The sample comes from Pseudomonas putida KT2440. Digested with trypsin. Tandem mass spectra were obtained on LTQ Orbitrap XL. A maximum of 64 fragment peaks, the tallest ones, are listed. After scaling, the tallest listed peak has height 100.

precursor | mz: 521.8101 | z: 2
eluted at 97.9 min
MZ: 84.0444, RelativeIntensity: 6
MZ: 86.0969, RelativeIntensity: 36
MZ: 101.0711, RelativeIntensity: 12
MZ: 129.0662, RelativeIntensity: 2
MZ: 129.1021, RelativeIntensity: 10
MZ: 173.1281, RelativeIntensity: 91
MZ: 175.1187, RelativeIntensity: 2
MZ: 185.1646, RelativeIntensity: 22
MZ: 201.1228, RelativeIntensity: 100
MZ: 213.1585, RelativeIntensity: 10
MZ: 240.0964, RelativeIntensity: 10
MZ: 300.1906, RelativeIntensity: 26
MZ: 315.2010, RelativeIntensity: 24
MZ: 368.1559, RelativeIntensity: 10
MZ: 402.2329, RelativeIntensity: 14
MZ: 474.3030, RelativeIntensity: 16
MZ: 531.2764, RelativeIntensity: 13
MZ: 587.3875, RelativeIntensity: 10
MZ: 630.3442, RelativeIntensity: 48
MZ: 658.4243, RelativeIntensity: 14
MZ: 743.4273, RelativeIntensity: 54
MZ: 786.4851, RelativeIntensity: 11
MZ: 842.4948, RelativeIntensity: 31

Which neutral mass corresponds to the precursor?
Neutral mass: 1041.606 Da; formula: (m/z − 1.00728) × 2.

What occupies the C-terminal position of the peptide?
Lysine, written K.

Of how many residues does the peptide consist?
A total of 10 residues.

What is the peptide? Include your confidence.
SLVIVESPAK
Posterior probability: 99%

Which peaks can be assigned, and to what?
[(84.0444, "Imm-E-H2O"), (86.0969, "Imm-L/I"), (129.1021, "y1-H2O"), (173.1281, "a2"), (185.1646, "LV-CO internal"), (201.1228, "b2"), (213.1585, "LV internal"), (300.1906, "b3"), (315.2010, "y3"), (402.2329, "y4"), (531.2764, "y5"), (630.3442, "y6"), (743.4273, "y7"), (842.4948, "y8")]

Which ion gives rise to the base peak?
The identity of the m/z 201.1228 peak is b2: the first 2 residues (SL), charge 1+.

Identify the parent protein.
DNA topoisomerase 1 (topA, Q88KZ9), residues 4 to 13.